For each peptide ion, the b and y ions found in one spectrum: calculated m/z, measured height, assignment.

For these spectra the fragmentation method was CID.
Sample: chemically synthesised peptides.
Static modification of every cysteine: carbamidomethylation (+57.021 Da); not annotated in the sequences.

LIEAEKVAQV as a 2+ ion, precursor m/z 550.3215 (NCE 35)
227.175 38 b2
246.145 11 y2
317.182 7 y3
337.198 2 y6^2
356.218 14 b3
416.250 7 y4
427.255 26 b4
437.237 6 y8^2
491.782 67 b9^2
493.779 8 y9^2
544.345 10 y5
556.298 16 b5
673.388 18 y6
684.393 8 b6
744.425 33 y7
783.461 18 b7
854.498 34 b8
873.468 100 y8
982.557 12 b9

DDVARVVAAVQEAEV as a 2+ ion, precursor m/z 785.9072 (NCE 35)
318.166 1 y3
330.130 2 b3
447.209 4 y4
498.777 3 b10^2
557.268 16 b5
562.807 1 b11^2
575.267 48 y5
621.346 1 y12^2
627.328 6 b12^2
656.336 5 b6
662.846 14 b13^2
670.880 5 y13^2
674.336 20 y6
727.368 31 b14^2
728.394 33 y14^2
745.373 12 y7
755.405 30 b7
816.410 15 y8
826.442 22 b8
897.479 33 b9
915.478 3 y9
996.547 100 b10
1014.547 1 y10
1124.606 10 b11
1253.648 5 b12
1324.686 8 b13

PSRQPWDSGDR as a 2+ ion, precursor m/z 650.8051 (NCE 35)
341.193 6 b3
416.683 3 y7^2
434.199 90 y4
469.252 5 b4
549.226 3 y5
558.763 6 y9^2
563.749 3 b10^2
566.305 1 b5
602.279 3 y10^2
735.306 2 y6
752.384 3 b6
832.358 17 y7
867.411 100 b7
960.417 7 y8
1126.491 31 b10

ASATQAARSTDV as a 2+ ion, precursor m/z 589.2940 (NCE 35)
233.113 7 y2
334.161 2 y3
360.188 2 y7^2
421.193 10 y4
422.717 3 b9^2
424.217 4 y8^2
459.220 9 b5
473.241 6 b10^2
474.741 6 y9^2
510.259 7 y10^2
530.257 100 b6
553.775 4 y11^2
577.294 13 y5
601.294 2 b7
648.331 17 y6
719.368 12 y7
757.395 23 b8
844.427 7 b9
847.427 6 y8
945.475 28 b10
948.474 4 y9
1060.502 5 b11

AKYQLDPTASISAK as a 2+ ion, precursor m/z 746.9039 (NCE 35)
305.182 5 y3
363.203 7 b3
418.266 1 y4
491.261 3 b4
505.298 6 y5
565.806 2 y11^2
576.335 5 y6
604.345 9 b5
638.333 2 b12^2
647.338 7 y12^2
673.851 4 b13^2
677.383 3 y7
711.385 8 y13^2
719.372 49 b6
774.436 100 y8
889.463 52 y9
917.473 3 b8
988.510 5 b9
1002.547 39 y10
1075.542 2 b10
1130.605 19 y11
1188.626 6 b11
1275.658 3 b12
1293.668 34 y12
1346.695 5 b13

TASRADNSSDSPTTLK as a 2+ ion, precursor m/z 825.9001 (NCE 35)
260.124 3 b3
361.245 3 y3
416.225 3 b4
462.292 3 y4
468.238 6 y9^2
487.262 3 b5
525.259 3 y10^2
546.731 3 b11^2
559.345 11 y5
582.773 5 y11^2
602.289 42 b6
645.781 11 b13^2
646.377 67 y6
696.342 6 y13^2
716.332 5 b7
739.858 6 y14^2
752.847 3 b15^2
761.404 14 y7
775.376 5 y15^2
803.364 11 b8
848.436 3 y8
890.396 5 b9
935.468 3 y9
1005.423 100 b10
1049.511 39 y10
1092.455 30 b11
1164.538 3 y11
1189.508 3 b12
1235.575 5 y12
1290.556 9 b13
1391.603 9 b14
1504.687 12 b15

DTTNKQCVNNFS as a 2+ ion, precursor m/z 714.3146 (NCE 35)
253.118 5 y2
367.161 3 y3
432.173 3 b4
481.204 16 y4
531.238 3 b9^2
555.753 1 y9^2
560.267 6 b5
580.273 11 y5
588.259 17 b10^2
606.277 17 y10^2
656.801 15 y11^2
661.793 100 b11^2
688.326 25 b6
740.303 9 y6
848.357 12 b7
868.362 7 y7
947.425 44 b8
996.457 6 y8
1061.468 11 b9
1110.500 3 y9
1175.511 10 b10